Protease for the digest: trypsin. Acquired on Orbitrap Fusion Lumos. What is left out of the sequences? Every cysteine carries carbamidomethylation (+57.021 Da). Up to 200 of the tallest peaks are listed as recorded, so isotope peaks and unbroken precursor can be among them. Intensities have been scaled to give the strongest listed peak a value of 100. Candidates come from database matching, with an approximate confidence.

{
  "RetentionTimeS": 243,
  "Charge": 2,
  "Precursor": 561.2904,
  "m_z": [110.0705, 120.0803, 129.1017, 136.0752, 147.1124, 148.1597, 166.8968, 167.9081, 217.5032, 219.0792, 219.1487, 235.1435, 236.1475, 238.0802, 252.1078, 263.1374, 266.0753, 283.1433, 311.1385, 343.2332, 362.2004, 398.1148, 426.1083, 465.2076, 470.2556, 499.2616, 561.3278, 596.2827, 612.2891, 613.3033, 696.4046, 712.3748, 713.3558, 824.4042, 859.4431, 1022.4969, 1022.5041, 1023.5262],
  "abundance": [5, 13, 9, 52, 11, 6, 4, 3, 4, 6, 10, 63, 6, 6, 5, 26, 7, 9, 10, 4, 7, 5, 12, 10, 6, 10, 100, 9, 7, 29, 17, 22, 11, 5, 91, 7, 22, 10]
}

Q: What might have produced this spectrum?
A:
1) VYFVNHNTK | 99%

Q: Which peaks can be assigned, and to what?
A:
110.0705 → immonium H
120.0803 → immonium F
129.1017 → y1-18
136.0752 → immonium Y
147.1124 → y1
235.1435 → a2
236.1475 → a2 iso1
252.1078 → internal NH
263.1374 → b2
283.1433 → internal YF-28
311.1385 → internal YF
362.2004 → y3
499.2616 → y4
596.2827 → y5-17
613.3033 → y5
712.3748 → y6
859.4431 → y7
1022.5041 → y8

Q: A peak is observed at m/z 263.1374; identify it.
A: The peak at m/z 263.1374 belongs to b2, i.e. the first 2 residues (VY), charge 1+.